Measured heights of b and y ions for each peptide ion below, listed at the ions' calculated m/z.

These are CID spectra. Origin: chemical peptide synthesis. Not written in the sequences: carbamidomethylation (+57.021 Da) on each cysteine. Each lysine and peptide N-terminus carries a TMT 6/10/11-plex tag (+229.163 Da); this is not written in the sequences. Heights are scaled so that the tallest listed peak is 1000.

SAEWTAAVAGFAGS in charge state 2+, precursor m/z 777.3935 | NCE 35
381.177 / 26 (y4+), 388.239 / 13 (b2+), 438.198 / 91 (y5+), 509.235 / 221 (y6+), 517.282 / 91 (b3+),
608.304 / 78 (y7+), 679.341 / 91 (y8+), 703.361 / 468 (b4+), 750.378 / 1000 (y9+), 804.409 / 39 (b5+),
851.426 / 39 (y10+), 875.446 / 78 (b6+), 946.483 / 169 (b7+), 1037.505 / 65 (y11+), 1045.552 / 519 (b8+),
1116.589 / 156 (b9+), 1166.548 / 13 (y12+), 1173.610 / 65 (b10+), 1320.679 / 26 (b11+)

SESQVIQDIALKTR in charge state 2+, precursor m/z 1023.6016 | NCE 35
317.202 / 10 (b1+), 446.245 / 130 (b2+), 533.277 / 70 (b3+), 633.424 / 140 (y3+), 643.903 / 50 (y9++),
661.335 / 280 (b4+), 693.438 / 20 (y10++), 746.509 / 90 (y4+), 757.467 / 40 (y11++), 760.404 / 400 (b5+),
800.983 / 100 (y12++), 817.546 / 210 (y5+), 865.504 / 40 (y13++), 873.488 / 250 (b6+), 886.022 / 60 (b12++),
930.630 / 1000 (y6+), 936.546 / 130 (b13++), 1001.547 / 440 (b7+), 1045.657 / 180 (y7+), 1116.573 / 890 (b8+),
1173.715 / 250 (y8+), 1229.657 / 120 (b9+), 1286.799 / 320 (y9+), 1300.695 / 140 (b10+), 1385.868 / 170 (y10+),
1413.779 / 70 (b11+), 1513.926 / 50 (y11+), 1600.958 / 170 (y12+), 1730.001 / 70 (y13+), 1771.037 / 50 (b12+),
1872.084 / 60 (b13+)

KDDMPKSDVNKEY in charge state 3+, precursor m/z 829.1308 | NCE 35
351.731 / 50 (b2++), 409.245 / 190 (b3++), 474.765 / 20 (b4++), 542.280 / 10 (y7++), 587.428 / 90 (b1+),
668.382 / 90 (y3+), 701.920 / 120 (b6++), 702.455 / 440 (b2+), 720.909 / 50 (y8++), 745.436 / 40 (b7++),
769.435 / 770 (y9++), 782.425 / 80 (y4+), 802.950 / 1000 (b8++), 817.482 / 560 (b3+), 834.955 / 160 (y10++),
852.484 / 50 (b9++), 881.493 / 510 (y5+), 892.469 / 400 (y11++), 909.505 / 50 (b10++), 948.522 / 110 (b4+),
949.982 / 90 (y12++), 996.520 / 50 (y6+), 1083.552 / 110 (y7+), 1088.134 / 10 (b11++), 1440.810 / 20 (y8+),
1537.863 / 30 (y9+), 1604.892 / 10 (b8+), 1668.903 / 60 (y10+), 1783.930 / 10 (y11+)